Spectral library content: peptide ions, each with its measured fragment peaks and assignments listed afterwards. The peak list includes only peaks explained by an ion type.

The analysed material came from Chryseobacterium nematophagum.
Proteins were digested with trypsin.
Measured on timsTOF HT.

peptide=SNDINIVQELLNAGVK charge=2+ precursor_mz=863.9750
(317.109 32) (b3)
(412.177 6) (b4-H2O)
(430.197 7) (b4)
(488.281 22) (y5)
(544.241 31) (b5)
(601.366 18) (y6)
(640.300 14) (b6-NH3)
(657.323 43) (b6)
(714.446 16) (y7)
(756.395 12) (b7)
(843.490 39) (y8)
(953.524 10) (y9-H2O)
(971.553 82) (y9)
(1070.625 100) (y10)
(1183.709 23) (y11)
(1297.741 40) (y12)
Probability correct: 99%

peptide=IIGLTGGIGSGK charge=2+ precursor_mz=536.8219
(291.167 2) (y3)
(338.679 2) (y8^2+)
(348.187 7) (y4)
(386.221 3) (y9-H2O^2+)
(461.268 1) (y5)
(518.293 6) (y6)
(575.315 17) (y7)
(676.362 33) (y8)
(772.420 2) (y9-NH3)
(828.460 8) (y10-H2O)
(846.470 100) (y10)
(941.536 2) (y11-H2O)
(959.552 15) (y11)
Probability correct: 99%

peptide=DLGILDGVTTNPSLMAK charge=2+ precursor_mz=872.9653
(286.141 66) (b3)
(349.192 12) (y3)
(371.228 50) (a4)
(385.209 5) (internal LDGV)
(399.225 90) (b4)
(512.308 40) (b5)
(599.340 7) (a6)
(627.330 19) (b6)
(646.358 65) (y6)
(656.361 10) (a7)
(684.354 21) (b7)
(755.432 15) (a8)
(760.402 38) (y7)
(765.418 13) (b8-H2O)
(783.429 37) (b8)
(861.449 40) (y8)
(884.467 9) (b9)
(962.500 85) (y9)
(1061.569 22) (y10)
(1081.555 5) (b11-H2O)
(1099.566 14) (b11)
(1118.591 69) (y11)
(1178.608 7) (b12-H2O)
(1215.601 6) (y12-H2O)
(1233.617 100) (y12)
(1346.698 91) (y13)
(1441.787 5) (y14-H2O)
(1459.774 6) (y14)
(1498.771 15) (y15-H2O)
(1516.805 16) (y15)
Probability correct: 99%